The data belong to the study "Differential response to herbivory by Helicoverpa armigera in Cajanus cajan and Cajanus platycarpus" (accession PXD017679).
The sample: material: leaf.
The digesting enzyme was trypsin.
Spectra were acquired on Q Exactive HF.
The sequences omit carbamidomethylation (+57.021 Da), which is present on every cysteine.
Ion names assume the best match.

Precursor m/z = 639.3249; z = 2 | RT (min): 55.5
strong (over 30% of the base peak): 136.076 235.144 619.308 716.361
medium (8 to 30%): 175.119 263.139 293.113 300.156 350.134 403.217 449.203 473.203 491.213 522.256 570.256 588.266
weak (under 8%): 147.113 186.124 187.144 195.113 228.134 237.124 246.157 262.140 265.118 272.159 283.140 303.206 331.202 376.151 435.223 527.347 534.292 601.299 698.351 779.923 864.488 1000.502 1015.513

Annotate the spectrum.
147.113 (y1 +K); 262.140 (y2 +D); 522.256 (y4 +PY); 619.308 (y5 +P); 716.361 (y6 +P); 1015.513 (y9 +EGI); 263.139 (b2 +VY); 449.203 (b4 +EG); 601.299 (y5-H2O); 698.351 (y6-H2O); 435.223 (y8-NH3^2); 235.144 (a2); 195.113 (internal PP); 265.118 (internal YE-CO); 293.113 (internal YE); 300.156 (internal EGI); 350.134 (internal YEG); 376.151 (internal PYD); 473.203 (internal PPYD); 570.256 (internal PPPYD); 136.076 (Y immonium)

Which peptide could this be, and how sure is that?
* VYEGIPPPYDK (high, 99%)

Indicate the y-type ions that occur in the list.
y1, y2, y4, y5, y6 and y9.

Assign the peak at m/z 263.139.
At m/z 263.139: b2, corresponding to the first 2 residues (VY), charge 1+.